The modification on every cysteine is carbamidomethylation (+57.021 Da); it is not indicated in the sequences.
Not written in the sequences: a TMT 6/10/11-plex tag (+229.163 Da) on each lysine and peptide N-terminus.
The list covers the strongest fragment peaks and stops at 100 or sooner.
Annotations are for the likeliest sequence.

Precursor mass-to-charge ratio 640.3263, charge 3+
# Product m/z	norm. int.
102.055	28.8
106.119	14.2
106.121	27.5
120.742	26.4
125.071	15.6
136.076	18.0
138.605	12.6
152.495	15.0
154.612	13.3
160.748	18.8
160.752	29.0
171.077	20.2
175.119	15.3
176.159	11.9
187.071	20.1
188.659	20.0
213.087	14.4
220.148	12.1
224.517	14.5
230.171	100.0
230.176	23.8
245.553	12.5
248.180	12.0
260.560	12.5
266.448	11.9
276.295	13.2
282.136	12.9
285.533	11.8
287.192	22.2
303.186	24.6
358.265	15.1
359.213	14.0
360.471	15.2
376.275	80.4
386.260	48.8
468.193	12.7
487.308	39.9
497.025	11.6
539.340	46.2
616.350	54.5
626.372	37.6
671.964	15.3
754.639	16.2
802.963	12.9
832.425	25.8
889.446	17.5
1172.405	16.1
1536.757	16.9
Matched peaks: y1+ 376.275; y2+ 539.340; y3+ 626.372; b1+ 287.192; b2+ 386.260; b3+ 487.308; b4+ 616.350; b6+ 832.425; b7+ 889.446; a2+ 358.265; imm(E) 102.055; imm(Y) 136.076; whole tag 230.171
Call: GVTETDGESSTSYK
How sure: almost certain, 99%
Modifications: only the fixed ones; Explained intensity: 49%; Bond coverage: 9 of 13; Protein's organism: Drosophila melanogaster; Precursor neutral mass: 1917.957 Da; Order taken from the database: T5-D6, E8-T11

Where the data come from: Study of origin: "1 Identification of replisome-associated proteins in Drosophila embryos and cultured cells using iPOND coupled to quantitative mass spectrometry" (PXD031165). Organism: Drosophila melanogaster. Recorded for this sample: material: whole embryos; time: 3-5 h after egg laying (post-MZT); extract: iPOND streptavidin pull-down of EdU-labelled nascent chromatin; multiplexed conditions: EdU pulse and thymidine chase replicates. Digestion enzyme: trypsin. Fragmentation technique: HCD.